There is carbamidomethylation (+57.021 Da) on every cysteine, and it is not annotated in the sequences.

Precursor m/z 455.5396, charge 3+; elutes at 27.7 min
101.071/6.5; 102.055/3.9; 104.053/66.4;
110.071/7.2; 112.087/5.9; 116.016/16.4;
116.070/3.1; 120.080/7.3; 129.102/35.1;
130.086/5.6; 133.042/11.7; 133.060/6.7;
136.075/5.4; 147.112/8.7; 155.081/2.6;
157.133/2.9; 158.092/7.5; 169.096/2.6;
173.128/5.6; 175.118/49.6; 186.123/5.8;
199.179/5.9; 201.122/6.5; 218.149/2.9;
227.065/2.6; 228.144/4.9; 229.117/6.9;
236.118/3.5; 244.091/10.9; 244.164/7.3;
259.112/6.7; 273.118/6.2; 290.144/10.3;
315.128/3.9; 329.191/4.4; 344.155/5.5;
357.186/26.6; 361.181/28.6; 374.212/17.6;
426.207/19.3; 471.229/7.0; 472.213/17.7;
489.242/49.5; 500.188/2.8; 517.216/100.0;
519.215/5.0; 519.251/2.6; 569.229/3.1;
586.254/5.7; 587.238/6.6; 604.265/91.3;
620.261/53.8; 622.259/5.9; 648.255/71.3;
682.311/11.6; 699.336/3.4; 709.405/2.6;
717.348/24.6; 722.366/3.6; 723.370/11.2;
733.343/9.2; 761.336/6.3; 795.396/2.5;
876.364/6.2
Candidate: RAECMLDQADR, probability 99%
Monoisotopic mass: 1363.5973 Da | Precursor error: -0.2 ppm | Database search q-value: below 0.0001 | Taxon: Sparus aurata | Precursor neutral mass: 1363.597 Da | Order not fixed by the main ion series: R1-A2
Fragment matches: [(101.07, "imm(Q)"), (102.06, "imm(E)"), (104.05, "imm(M)"), (112.09, "imm(R-NH3)"), (133.04, "imm(C(cam))"), (158.09, "y1-NH3"), (175.12, "y1"), (201.12, "internal LD-CO"), (228.14, "b2"), (229.12, "internal LD"), (236.12, "y4-H2O^2"), (244.09, "internal DQ"), (259.11, "b4^2"), (273.12, "y2-NH3"), (290.14, "y2"), (315.13, "internal DQA"), (329.19, "a3"), (344.16, "y3-NH3"), (357.19, "b3"), (361.18, "y3"), (471.23, "y4-H2O"), (472.21, "y4-NH3"), (489.24, "y4"), (500.19, "b4-NH3"), (517.22, "b4"), (569.23, "y9^2"), (586.25, "y5-H2O"), (587.24, "y5-NH3"), (604.27, "y5"), (620.26, "a5"), (648.26, "b5"), (699.34, "y6-H2O"), (717.35, "y6"), (733.34, "a6"), (761.34, "b6"), (876.36, "b7")]

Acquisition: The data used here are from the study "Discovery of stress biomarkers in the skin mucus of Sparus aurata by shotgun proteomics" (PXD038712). organism=Sparus aurata. Sample conditions: material: skin mucus; treatment: hypoxia. Enzyme: trypsin. Which instrument? Q Exactive.